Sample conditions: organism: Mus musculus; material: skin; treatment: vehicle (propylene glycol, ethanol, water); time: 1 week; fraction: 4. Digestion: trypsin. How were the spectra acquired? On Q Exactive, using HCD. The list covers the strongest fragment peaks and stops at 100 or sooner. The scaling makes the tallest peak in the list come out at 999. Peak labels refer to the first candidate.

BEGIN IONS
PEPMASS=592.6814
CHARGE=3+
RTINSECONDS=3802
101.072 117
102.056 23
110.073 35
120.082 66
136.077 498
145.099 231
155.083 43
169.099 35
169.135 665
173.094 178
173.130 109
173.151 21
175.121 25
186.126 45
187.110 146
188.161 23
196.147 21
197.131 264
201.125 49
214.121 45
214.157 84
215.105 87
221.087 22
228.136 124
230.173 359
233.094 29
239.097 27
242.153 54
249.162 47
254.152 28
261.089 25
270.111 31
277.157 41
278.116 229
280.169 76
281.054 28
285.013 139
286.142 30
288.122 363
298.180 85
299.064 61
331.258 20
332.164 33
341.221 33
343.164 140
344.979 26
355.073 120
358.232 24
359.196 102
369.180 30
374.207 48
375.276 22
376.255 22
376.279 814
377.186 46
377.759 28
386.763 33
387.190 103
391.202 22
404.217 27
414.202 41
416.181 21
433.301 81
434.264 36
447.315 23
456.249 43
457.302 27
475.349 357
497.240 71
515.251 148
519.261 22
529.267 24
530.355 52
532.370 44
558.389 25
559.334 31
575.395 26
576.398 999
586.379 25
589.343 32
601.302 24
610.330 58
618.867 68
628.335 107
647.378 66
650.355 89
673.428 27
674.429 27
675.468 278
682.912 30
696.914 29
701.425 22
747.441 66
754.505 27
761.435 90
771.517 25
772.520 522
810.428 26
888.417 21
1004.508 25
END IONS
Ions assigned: 376.279 y1 +K(+229.16) | 475.349 y2 +V | 576.398 y3 +T | 675.468 y4 +V | 772.520 y5 +P | 386.763 y5 2+ | 173.094 b2 +TA | 288.122 b3 +D | 387.190 b4 +V | 515.251 b5 +Q | 628.335 b6 +I | 1004.508 b9 +YNV | 558.389 y3-H2O | 754.505 y5-H2O | 377.759 y5-H2O 2+ | 155.083 b2-H2O | 270.111 b3-H2O | 369.180 b4-H2O | 497.240 b5-H2O | 610.330 b6-H2O | 888.417 b8-NH3 | 145.099 a2 | 359.196 a4 | 169.135 int VP-CO | 173.130 int VT-CO | 186.126 int NV-CO | 187.110 int DV-CO | 197.131 int VP | 201.125 int VT | 214.121 int NV | 214.157 int QI-CO | 215.105 int DV | 228.136 int VQ | 242.153 int QI | 249.162 int IY-CO | 277.157 int IY | 278.116 int YN | 280.169 int PVT-H2O | 286.142 int ADV | 298.180 int PVT | 341.221 int VQI | 343.164 int DVQ | 377.186 int YNV | 391.202 int IYN | 414.202 int ADVQ | 456.249 int DVQI | 519.261 int QIYN | 101.072 immonium Q | 136.077 immonium Y | 230.173 cleaved tag
Best hit: TADVQIYNVPVTVK(+229.16) [99%]
Modifications: a TMT 6/10/11-plex tag on K14 | Theoretical neutral mass: 1775.0032 Da | Precursor error: +10.8 ppm | Share of listed intensity explained: 80% | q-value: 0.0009 | From protein: Desmocollin-3 (Dsc3, P55850) | Residues whose order the peaks leave open: T1-A2, Y7-V9